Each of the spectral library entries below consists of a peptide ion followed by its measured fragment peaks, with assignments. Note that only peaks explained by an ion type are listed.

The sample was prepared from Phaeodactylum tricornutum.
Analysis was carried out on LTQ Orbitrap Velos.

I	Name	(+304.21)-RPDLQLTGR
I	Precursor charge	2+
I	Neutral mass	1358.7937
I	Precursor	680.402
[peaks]
mz=112.087, rel=36, ion=immonium R-17
mz=158.092, rel=45, ion=y1-17
mz=175.118, rel=100, ion=y1
mz=213.087, rel=24, ion=int PD
mz=215.112, rel=19, ion=y2-17
mz=232.140, rel=19, ion=y2
mz=242.149, rel=21, ion=int LQ
mz=305.210, rel=8, ion=cleaved tag
mz=316.159, rel=13, ion=y3-17
mz=326.170, rel=14, ion=int PDL
mz=333.189, rel=10, ion=y3
mz=433.308, rel=8, ion=a1
mz=446.269, rel=9, ion=y4
mz=454.228, rel=18, ion=int PDLQ
mz=457.768, rel=65, ion=b5^2+
mz=461.309, rel=28, ion=b1
mz=514.315, rel=15, ion=b6^2+
mz=656.364, rel=26, ion=b3-17
mz=671.887, rel=27, ion=parent-17^2+
mz=673.384, rel=54, ion=b3
mz=687.412, rel=100, ion=y6
mz=786.487, rel=13, ion=b4
mz=802.443, rel=16, ion=y7
mz=882.463, rel=13, ion=y8-17
mz=886.538, rel=11, ion=a5
mz=897.512, rel=9, ion=b5-17
mz=899.492, rel=95, ion=y8
mz=914.532, rel=30, ion=b5
END
Conf.: 0.99

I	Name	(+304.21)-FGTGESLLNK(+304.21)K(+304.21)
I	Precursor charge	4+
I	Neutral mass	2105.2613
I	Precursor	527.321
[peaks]
mz=159.076, rel=5, ion=int GT
mz=187.072, rel=6, ion=int GE
mz=305.208, rel=16, ion=cleaved tag
mz=424.283, rel=4, ion=a1
mz=442.306, rel=21, ion=y2^2+
mz=451.314, rel=48, ion=y1
mz=452.277, rel=27, ion=b1
mz=499.330, rel=100, ion=y3^2+
mz=509.299, rel=27, ion=b2
mz=547.351, rel=9, ion=int NK(+304.21)
mz=555.872, rel=91, ion=y4^2+
mz=610.341, rel=11, ion=b3
mz=612.413, rel=13, ion=y5^2+
mz=655.929, rel=28, ion=y6^2+
mz=667.367, rel=14, ion=b4
mz=748.960, rel=11, ion=y8^2+
mz=796.409, rel=26, ion=b5
mz=865.428, rel=40, ion=b6-18
mz=883.443, rel=29, ion=b6
mz=978.516, rel=11, ion=b7-18
mz=996.525, rel=21, ion=b7
END
Conf.: 0.99

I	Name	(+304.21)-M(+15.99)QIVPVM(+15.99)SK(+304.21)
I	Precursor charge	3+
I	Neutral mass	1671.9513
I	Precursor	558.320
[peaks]
mz=305.216, rel=16, ion=cleaved tag
mz=344.163, rel=14, ion=int PVM(+15.99)
mz=441.256, rel=91, ion=y5^2+
mz=451.315, rel=72, ion=y1
mz=452.246, rel=23, ion=b1
mz=538.348, rel=43, ion=y2
mz=580.304, rel=53, ion=b2
mz=685.384, rel=39, ion=y3
mz=693.389, rel=65, ion=b3
mz=728.459, rel=17, ion=b4-64
mz=792.458, rel=87, ion=b4
mz=817.506, rel=35, ion=y5-64
mz=881.505, rel=100, ion=y5
END
Conf.: 0.99

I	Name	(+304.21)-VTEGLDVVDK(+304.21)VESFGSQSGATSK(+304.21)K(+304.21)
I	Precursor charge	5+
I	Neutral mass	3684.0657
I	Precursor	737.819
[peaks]
mz=216.098, rel=6, ion=int SQ
mz=286.141, rel=9, ion=int GLD
mz=305.216, rel=10, ion=cleaved tag
mz=404.279, rel=30, ion=b1
mz=442.309, rel=6, ion=y2^2+
mz=451.314, rel=23, ion=y1
mz=485.826, rel=11, ion=y3^2+
mz=505.324, rel=14, ion=b2
mz=536.351, rel=19, ion=y4^2+
mz=548.332, rel=11, ion=int DK(+304.21)
mz=571.868, rel=14, ion=y5^2+
mz=600.378, rel=50, ion=y6^2+
mz=634.369, rel=12, ion=b3
mz=643.895, rel=92, ion=y7^2+
mz=647.400, rel=14, ion=int VDK(+304.21)
mz=691.389, rel=41, ion=b4
mz=699.415, rel=9, ion=y8-17^2+
mz=707.924, rel=24, ion=y8^2+
mz=751.443, rel=12, ion=y9^2+
mz=751.944, rel=12, ion=y9^2+ isotope
mz=770.946, rel=11, ion=y10-18^2+
mz=779.951, rel=30, ion=y10^2+
mz=804.474, rel=14, ion=b5
mz=805.465, rel=7, ion=b5 isotope
mz=818.475, rel=11, ion=y15^3+
mz=832.984, rel=36, ion=b10^2+
mz=853.483, rel=15, ion=y11^2+
mz=856.815, rel=29, ion=y16^3+
mz=882.520, rel=31, ion=b11^2+
mz=887.997, rel=10, ion=y12-18^2+
mz=889.839, rel=41, ion=y17^3+
mz=897.000, rel=21, ion=y12^2+
mz=919.501, rel=100, ion=b6
mz=947.040, rel=18, ion=b12^2+
mz=952.516, rel=7, ion=y13-18^2+
mz=961.201, rel=14, ion=y19^3+
mz=961.529, rel=31, ion=y13^2+
mz=981.555, rel=9, ion=b13-18^2+
mz=990.554, rel=10, ion=b13^2+
mz=991.058, rel=18, ion=b13^2+ isotope
mz=1018.571, rel=39, ion=b7
mz=1055.585, rel=8, ion=b14-17^2+
mz=1092.602, rel=9, ion=b15^2+
mz=1232.670, rel=9, ion=b9
END
Conf.: 0.99